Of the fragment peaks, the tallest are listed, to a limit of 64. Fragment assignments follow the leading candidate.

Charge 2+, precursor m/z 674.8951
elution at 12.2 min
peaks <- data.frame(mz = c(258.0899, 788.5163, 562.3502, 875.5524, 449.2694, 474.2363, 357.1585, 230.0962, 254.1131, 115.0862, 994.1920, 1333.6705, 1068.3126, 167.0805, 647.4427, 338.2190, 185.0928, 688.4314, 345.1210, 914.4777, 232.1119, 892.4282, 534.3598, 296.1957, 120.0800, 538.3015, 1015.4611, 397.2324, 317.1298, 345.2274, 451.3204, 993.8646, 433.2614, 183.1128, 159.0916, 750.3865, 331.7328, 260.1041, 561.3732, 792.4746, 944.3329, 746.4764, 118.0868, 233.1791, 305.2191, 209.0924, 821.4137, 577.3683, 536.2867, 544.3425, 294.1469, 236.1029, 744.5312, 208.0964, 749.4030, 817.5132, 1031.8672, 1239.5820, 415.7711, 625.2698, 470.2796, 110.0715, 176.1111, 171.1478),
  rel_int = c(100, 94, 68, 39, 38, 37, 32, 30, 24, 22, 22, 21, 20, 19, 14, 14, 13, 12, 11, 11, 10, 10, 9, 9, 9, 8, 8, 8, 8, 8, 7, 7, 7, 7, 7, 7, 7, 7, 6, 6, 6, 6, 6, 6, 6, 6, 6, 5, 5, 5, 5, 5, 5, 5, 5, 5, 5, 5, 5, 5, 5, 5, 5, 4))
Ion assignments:
y1: 118.0868
y4: 474.2363
b2: 449.2694
b3: 562.3502
b5: 788.5163
b6: 875.5524
b3-H2O: 544.3425
a3: 534.3598
internal SPC[Carbamidomethyl]: 345.1210
internal PC[Carbamidomethyl]V: 357.1585
Plausible peptides: {"[TMTpro]-GSIIISPC[Carbamidomethyl]VV": 0.98}
Modifications: a TMTpro tag on the N-terminus and carbamidomethylation on C8; Chemical formula: C54[13C]7H106N12[15N]2O17S; Calculated monoisotopic mass: 1347.7757 Da; Precursor mass error: -0.0 ppm; Matched intensity: 37%; Backbone bonds with an ion: 5 of 9; Protein: DnaJ homolog subfamily A member 3, mitochondrial (DNAJA3, Q96EY1); Measured neutral mass: 1347.776 Da

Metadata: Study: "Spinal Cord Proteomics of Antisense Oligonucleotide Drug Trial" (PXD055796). Sample: Homo sapiens. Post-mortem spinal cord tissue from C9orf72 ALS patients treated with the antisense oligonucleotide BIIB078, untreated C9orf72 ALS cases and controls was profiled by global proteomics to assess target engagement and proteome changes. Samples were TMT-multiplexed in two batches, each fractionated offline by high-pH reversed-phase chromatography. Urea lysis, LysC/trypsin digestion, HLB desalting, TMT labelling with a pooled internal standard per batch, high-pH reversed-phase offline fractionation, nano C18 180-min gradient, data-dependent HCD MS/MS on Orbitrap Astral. Recorded for this sample: run type: fraction series; material: spinal cord tissue; extract: high-pH reversed-phase peptide fraction; fraction: 05. Protease used: trypsin. Measured on Orbitrap Astral (HCD).